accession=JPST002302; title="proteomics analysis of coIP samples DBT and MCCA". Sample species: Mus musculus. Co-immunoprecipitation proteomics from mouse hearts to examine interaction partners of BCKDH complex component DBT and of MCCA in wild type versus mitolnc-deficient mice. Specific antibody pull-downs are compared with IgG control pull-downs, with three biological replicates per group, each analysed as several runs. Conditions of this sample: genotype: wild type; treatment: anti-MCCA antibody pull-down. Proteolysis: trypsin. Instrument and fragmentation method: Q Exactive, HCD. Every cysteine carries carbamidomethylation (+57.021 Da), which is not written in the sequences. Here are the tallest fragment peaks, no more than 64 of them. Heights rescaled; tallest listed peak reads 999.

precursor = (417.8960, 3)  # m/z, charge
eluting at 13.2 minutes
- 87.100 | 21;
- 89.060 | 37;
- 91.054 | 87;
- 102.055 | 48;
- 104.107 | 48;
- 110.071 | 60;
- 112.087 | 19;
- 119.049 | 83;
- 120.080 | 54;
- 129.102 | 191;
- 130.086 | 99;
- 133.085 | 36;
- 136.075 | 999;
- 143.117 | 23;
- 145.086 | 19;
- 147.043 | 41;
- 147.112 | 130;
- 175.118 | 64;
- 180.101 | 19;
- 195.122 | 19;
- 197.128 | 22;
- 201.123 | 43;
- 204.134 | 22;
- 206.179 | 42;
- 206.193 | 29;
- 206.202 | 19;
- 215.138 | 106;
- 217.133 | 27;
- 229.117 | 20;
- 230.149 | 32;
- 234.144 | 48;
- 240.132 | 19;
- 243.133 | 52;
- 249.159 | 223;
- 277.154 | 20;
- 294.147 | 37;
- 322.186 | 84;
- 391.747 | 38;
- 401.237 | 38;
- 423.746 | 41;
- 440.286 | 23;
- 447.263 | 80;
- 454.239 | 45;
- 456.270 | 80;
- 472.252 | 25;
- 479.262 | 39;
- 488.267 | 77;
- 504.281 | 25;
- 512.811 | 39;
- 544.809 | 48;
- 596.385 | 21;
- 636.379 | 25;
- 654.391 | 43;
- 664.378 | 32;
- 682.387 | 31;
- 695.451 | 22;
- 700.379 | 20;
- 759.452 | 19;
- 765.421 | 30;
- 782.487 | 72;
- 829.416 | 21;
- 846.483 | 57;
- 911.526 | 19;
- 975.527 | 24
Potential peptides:
  YLESVRPLM[+15.9949]K (firm)
PTMs: oxidation on M9
Molecular formula: C56H94N14O16S
Error: -2.5 ppm
Explained intensity: 68%
Bonds covered: 7 of 9
From protein: Carnitine O-palmitoyltransferase 1, liver isoform (Cpt1a, P97742)
Species: Mus musculus
Neutral mass: 1250.666 Da
Order not shown by the fragments: V5-R6, P7-L8
What each peak is:
102.055 imm E
112.087 imm R-NH3
129.102 y1-H2O
130.086 y1-NH3
136.075 imm Y
147.112 y1
215.138 int(LE-CO)
230.149 y2-CH4SO
243.133 int(LE)
249.159 a2
277.154 b2
294.147 y2
322.186 y5-NH3++
391.747 y7-CH4SO++
423.746 y7++
440.286 y4-CH4SO
456.270 y8-CH4SO++
472.252 int(ESVR)
479.262 y8-H2O++
488.267 y8++
504.281 y4
512.811 y9-CH4SO++
544.809 y9++
596.385 y5-CH4SO
695.451 y6-CH4SO
759.452 y6
782.487 y7-CH4SO
846.483 y7
911.526 y8-CH4SO
975.527 y8